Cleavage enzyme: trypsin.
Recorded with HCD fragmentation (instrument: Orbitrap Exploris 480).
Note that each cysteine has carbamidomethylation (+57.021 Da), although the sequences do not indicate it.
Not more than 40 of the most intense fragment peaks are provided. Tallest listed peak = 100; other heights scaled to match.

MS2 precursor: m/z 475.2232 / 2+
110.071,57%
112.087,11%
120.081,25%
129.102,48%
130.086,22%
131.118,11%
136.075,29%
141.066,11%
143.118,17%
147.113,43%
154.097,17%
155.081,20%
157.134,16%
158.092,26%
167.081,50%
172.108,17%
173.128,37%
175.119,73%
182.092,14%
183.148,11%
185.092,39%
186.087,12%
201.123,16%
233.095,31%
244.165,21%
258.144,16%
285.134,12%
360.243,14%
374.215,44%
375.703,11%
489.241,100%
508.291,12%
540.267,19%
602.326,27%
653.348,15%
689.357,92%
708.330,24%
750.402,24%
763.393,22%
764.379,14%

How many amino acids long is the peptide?
Its length is 8 residues.

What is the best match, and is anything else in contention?
EMSIDQAR (very strong)

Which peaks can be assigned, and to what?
[(489.241, "y4"), (689.357, "y6"), (175.119, "y1"), (374.215, "y3"), (233.095, "a2"), (602.326, "y5"), (158.092, "y1-NH3"), (112.087, "Imm-R-NH3")]

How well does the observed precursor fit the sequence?
With a calculated m/z of 475.2240, the error comes to -1.7 ppm.

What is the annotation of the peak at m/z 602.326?
The peak at m/z 602.326 is assigned to y5, which represents the last 5 residues (IDQAR), charge 1+.

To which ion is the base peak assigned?
Assignment for m/z 489.241: y4, i.e. the last 4 residues (DQAR), charge 1+.

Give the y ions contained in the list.
y1, y3, y4, y5 and y6.